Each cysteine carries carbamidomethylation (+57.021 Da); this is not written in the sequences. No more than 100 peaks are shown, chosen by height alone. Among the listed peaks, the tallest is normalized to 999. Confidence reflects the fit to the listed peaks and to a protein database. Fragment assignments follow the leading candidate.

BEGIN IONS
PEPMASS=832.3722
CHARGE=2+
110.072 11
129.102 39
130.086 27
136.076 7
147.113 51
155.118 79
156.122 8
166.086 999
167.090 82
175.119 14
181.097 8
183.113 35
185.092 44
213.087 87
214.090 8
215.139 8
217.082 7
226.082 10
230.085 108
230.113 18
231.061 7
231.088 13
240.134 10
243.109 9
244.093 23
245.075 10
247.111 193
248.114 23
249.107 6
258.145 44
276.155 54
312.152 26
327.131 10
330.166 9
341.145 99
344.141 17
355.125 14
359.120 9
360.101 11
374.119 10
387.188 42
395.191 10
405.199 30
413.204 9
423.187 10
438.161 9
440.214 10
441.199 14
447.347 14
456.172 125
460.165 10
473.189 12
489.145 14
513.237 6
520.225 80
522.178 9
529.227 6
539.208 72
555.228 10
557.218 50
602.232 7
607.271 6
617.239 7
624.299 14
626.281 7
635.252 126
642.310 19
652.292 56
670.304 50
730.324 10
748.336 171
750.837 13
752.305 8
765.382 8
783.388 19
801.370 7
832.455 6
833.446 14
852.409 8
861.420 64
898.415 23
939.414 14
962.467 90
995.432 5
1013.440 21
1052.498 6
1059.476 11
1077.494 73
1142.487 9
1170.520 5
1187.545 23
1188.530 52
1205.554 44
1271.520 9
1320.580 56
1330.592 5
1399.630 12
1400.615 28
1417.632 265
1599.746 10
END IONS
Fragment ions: y(12) (1417.63), b(2) (247.11), y(6) (748.34), y(5) (635.25), internal-PDQD (456.17), internal-PDQ (341.15), y(8) (962.47), internal-PD (213.09), y(4) (520.23), y(9) (1077.49), y(7) (861.42), y(11) (1320.58), y(2) (276.16), y(10)-NH3 (1188.53), y(1) (147.11), internal-PDQDTI (670.30), internal-PDQDT (557.22), y(2)-H2O (258.15), internal-PD-CO (185.09), y(10) (1205.55), y(3)-H2O (387.19), y(1)-H2O (129.10), b(2)-CH4SO (183.11), y(3) (405.20), y(12)-NH3 (1400.62), y(1)-NH3 (130.09), b(2) isotope (248.11), y(10)-H2O (1187.55), internal-DQ (244.09), internal-DDEE (489.15), internal-IDDE (473.19), y(12)-H2O (1399.63), y(9)-H2O (1059.48), internal-DDE (360.10), internal-DEE (374.12), b(4)-CH4SO (395.19), internal-DE (245.08), internal-DQDT (460.17), y(6)-H2O (730.32), internal-DTI (330.17), internal-DQD (359.12), internal-PD isotope (214.09), b(8)-CH4SO (852.41), internal-TI (215.14), internal-DD (231.06), y(5)-H2O (617.24), internal-DT (217.08)
Proposed peptide: VM[+15.9949]PDQDTIIDDEEK [0.99]
PTMs: oxidation on M2 | Elemental formula: C68H110N16O30S | Matched intensity: 54% | Bond coverage: 12 of 13 | Precursor neutral mass: 1662.730 Da

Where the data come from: Species listed for the study: Spodoptera frugiperda and Trichoplusia ni. Conditions of this sample: strain: Sf21; material: cells; extract: tryptic peptides, high pH reversed-phase prefractionated; method: MaxQuant Andromeda peak list, HCD FTMS. Protein digestion was performed with trypsin. Fragment peaks have been charge-reduced to 1+ wherever their charge could be determined.